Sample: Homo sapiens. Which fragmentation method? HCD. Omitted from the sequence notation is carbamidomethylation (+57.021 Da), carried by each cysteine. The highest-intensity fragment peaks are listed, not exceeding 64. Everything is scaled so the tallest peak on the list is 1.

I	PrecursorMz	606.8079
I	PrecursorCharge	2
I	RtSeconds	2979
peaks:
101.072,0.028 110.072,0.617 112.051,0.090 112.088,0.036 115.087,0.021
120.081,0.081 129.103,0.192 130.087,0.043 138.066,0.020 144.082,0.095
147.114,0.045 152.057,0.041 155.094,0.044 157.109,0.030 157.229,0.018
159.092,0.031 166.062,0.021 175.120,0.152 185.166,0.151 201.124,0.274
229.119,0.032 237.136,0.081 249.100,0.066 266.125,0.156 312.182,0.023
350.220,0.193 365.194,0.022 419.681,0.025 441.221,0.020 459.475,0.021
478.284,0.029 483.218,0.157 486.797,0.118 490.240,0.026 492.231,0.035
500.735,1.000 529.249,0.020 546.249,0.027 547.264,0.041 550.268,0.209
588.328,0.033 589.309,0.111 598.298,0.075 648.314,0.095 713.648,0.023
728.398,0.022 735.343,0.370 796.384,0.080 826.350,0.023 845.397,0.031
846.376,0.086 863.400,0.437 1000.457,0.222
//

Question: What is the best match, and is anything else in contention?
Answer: IVHQSTGWER
Certainty: almost certain, 99%

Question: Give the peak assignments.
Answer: 175.120: y1 +R, 490.240: y3 +WE, 547.264: y4 +G, 648.314: y5 +T, 735.343: y6 +S, 863.400: y7 +Q, 1000.457: y8 +H, 500.735: y8++, 550.268: y9++ +V, 350.220: b3 +IVH, 478.284: b4 +Q, 157.109: y1-H2O, 529.249: y4-H2O, 845.397: y7-H2O, 846.376: y7-NH3, 185.166: a2, 598.298: parent-NH3++, 237.136: internal VH, 266.125: internal HQ, 365.194: internal VHQ, 101.072: imm Q, 110.072: imm H, 112.088: imm R-NH3, 159.092: imm W

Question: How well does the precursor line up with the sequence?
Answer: Error -2.9 ppm vs. calculated m/z 606.8096.

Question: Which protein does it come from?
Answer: Dedicator of cytokinesis protein 7 (DOCK7, Q96N67), residues 1828 to 1837.

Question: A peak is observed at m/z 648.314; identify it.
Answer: The peak at m/z 648.314 comes from y5, that is, the last 5 residues (TGWER), charge 1+.

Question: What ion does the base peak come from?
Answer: At m/z 500.735 the ion is y8++, which denotes the last 8 residues (HQSTGWER), charge 2+.